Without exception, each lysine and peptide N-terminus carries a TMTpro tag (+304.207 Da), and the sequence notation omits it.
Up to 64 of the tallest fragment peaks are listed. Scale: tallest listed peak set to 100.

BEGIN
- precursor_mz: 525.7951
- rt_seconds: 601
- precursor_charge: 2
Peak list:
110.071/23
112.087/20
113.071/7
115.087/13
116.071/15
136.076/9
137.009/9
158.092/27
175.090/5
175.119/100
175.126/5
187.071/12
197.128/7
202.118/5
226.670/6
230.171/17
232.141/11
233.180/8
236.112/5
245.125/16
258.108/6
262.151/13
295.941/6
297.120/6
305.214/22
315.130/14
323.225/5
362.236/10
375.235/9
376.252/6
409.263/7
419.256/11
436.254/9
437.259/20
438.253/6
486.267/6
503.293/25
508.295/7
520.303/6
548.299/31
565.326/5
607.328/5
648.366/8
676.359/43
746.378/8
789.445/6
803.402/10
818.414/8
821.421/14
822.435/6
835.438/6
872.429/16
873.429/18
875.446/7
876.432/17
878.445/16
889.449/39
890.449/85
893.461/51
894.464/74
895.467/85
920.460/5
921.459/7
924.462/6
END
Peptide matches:
1) GGEQISR (confidence 0.99)
Elemental formula: C37[13C]7H76N12[15N]2O15; Calculated mass: 1049.5790 Da; Mass error: -3.2 ppm
Ions assigned: 112.087 (immonium R-NH3); 158.092 (y1-NH3); 175.119 (y1); 245.125 (y2-NH3); 262.151 (y2); 297.120 (internal-GEQ-H2O); 305.214 (intact tag); 315.130 (internal-GEQ); 362.236 (b1); 375.235 (y3); 419.256 (b2); 486.267 (y4-NH3); 503.293 (y4); 520.303 (a3); 548.299 (b3); 648.366 (a4); 676.359 (b4); 789.445 (b5)

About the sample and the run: Sample from Homo sapiens. Sample details: strain: LNCaP; material: nuclear lysate. enzyme=trypsin. Measured on Orbitrap Exploris 480 (HCD).